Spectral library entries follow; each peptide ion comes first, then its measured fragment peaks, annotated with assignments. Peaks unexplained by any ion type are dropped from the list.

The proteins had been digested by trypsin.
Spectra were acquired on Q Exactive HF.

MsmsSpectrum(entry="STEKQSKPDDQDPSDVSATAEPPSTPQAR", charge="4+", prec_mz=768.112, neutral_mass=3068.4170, ms2=[(145.097, 5.4, "int(AT-CO)"), (155.082, 4.8, "int(AT-H2O)"), (167.082, 4.0, "int(PS-H2O)"), (169.097, 3.3, "int(VS-H2O)"), (171.076, 4.8, "b2-H2O"), (173.092, 8.0, "int(AT)"), (175.119, 8.2, "y1"), (185.092, 5.1, "int(PS)"), (187.108, 4.3, "int(VS)"), (201.087, 5.2, "int(AE)"), (213.087, 2.8, "int(PD)"), (226.119, 4.8, "int(PQ)"), (240.133, 6.8, "int(EK-H2O)"), (258.145, 2.9, "int(EK)"), (284.124, 3.6, "int(SDV-H2O)"), (300.118, 16.4, "b3-H2O"), (302.135, 5.1, "int(SDV)"), (378.702, 9.7, "y7^2"), (383.195, 2.8, "int(PPST)"), (399.189, 4.4, "int(PSDV)"), (427.229, 43.2, "y8^2"), (454.241, 3.4, "y4-NH3"), (471.268, 16.2, "y4"), (486.220, 3.2, "b13^3"), (556.279, 4.2, "b5-H2O"), (571.197, 14.1, "int(PDDQD)"), (572.318, 4.7, "y5"), (574.284, 6.2, "b5"), (659.344, 15.4, "y6"), (661.315, 6.6, "b6"), (680.309, 9.7, "b12^2"), (756.400, 49.3, "y7"), (789.410, 7.3, "b7"), (829.862, 13.2, "b15^2"), (836.427, 6.0, "y8-NH3"), (853.451, 100.0, "y8"), (879.393, 5.2, "b16^2"), (913.909, 3.0, "b17-H2O^2"), (914.403, 3.9, "b17-NH3^2"), (964.487, 3.6, "y9-H2O"), (982.489, 11.8, "y9"), (999.943, 3.5, "b19-H2O^2"), (1053.523, 2.7, "y10"), (1154.579, 2.8, "y11"), (1359.594, 5.4, "b12")])
Chance of being right: 0.99

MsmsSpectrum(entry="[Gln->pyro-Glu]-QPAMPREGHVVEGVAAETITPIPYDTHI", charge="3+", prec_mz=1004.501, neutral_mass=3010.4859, ms2=[(215.139, 6.6, "int(TI)"), (239.114, 10.5, "int(TH)"), (252.133, 9.1, "a3"), (262.119, 5.8, "b3-H2O"), (269.160, 26.8, "y2"), (286.138, 9.6, "int(VEG)"), (370.207, 13.3, "y3"), (376.149, 16.3, "int(PYD)"), (477.198, 8.0, "int(PYDT)"), (480.229, 16.0, "int(REGH)"), (485.233, 8.4, "y4"), (494.226, 56.3, "b9^2"), (543.761, 28.2, "b10^2"), (593.295, 17.3, "b11^2"), (614.254, 20.8, "int(PYDTH)"), (657.818, 16.1, "b12^2"), (686.326, 44.0, "b13^2"), (727.342, 12.0, "y6-H2O"), (735.859, 16.3, "b14^2"), (745.350, 100.0, "y6"), (771.377, 14.8, "b15^2"), (850.385, 9.2, "b8"), (858.431, 5.4, "y7"), (871.417, 5.3, "b17^2"), (912.941, 7.8, "b18-H2O^2"), (955.487, 25.8, "y8"), (987.447, 25.9, "b9"), (1056.532, 17.0, "y9"), (1058.524, 9.2, "a10"), (1086.515, 18.0, "b10"), (1185.591, 12.6, "b11"), (1470.722, 7.2, "b14")])
Chance of being right: 0.99